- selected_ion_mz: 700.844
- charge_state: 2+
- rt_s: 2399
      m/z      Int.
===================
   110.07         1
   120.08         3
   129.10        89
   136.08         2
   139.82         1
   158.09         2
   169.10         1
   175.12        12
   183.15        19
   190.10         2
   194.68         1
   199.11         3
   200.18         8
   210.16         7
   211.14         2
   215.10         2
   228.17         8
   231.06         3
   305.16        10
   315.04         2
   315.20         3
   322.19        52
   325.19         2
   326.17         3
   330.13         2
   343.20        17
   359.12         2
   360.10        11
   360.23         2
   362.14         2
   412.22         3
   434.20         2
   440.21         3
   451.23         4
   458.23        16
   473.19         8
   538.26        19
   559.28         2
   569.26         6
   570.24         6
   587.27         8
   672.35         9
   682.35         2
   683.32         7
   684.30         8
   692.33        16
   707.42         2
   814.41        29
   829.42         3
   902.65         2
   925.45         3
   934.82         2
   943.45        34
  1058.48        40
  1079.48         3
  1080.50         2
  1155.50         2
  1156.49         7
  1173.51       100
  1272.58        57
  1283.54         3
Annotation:
| m/z | ion |
|---|---|
| 175.12 | y1 |
| 322.19 | y2 |
| 451.23 | y3 |
| 538.26 | y4 |
| 814.41 | y6 |
| 943.45 | y7 |
| 1058.48 | y8 |
| 1173.51 | y9 |
| 1272.58 | y10 |
| 228.17 | b2 |
| 343.20 | b3 |
| 458.23 | b4 |
| 587.27 | b5 |
| 1079.48 | b9 |
| 158.09 | y1-NH3 |
| 305.16 | y2-NH3 |
| 434.20 | y3-NH3 |
| 684.30 | y5-NH3 |
| 925.45 | y7-H2O |
| 1155.50 | y9-H2O |
| 1156.49 | y9-NH3 |
| 210.16 | b2-H2O |
| 211.14 | b2-NH3 |
| 325.19 | b3-H2O |
| 326.17 | b3-NH3 |
| 440.21 | b4-H2O |
| 569.26 | b5-H2O |
| 570.24 | b5-NH3 |
| 682.35 | b6-H2O |
| 683.32 | b6-NH3 |
| 200.18 | a2 |
| 315.20 | a3 |
| 559.28 | a5 |
| 692.33 | precursor-NH3 2+ |
| 215.10 | VD internal |
| 231.06 | DD internal |
| 330.13 | VDD internal |
| 360.10 | DDQ[+0.9840] internal |
| 473.19 | DDQ[+0.9840]I internal |
| 120.08 | immonium F |
| 136.08 | immonium Y |
Possible sequences:
1) KVDDQ[+0.9840]IYSEFR, probability 99%
Molecular formula: C62H93N15O22
Monoisotopic mass: 1399.6620 Da
Residues whose order the peaks leave open: I6-Y7

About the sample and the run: This sample is of Homo sapiens origin. Which fragmentation method? HCD.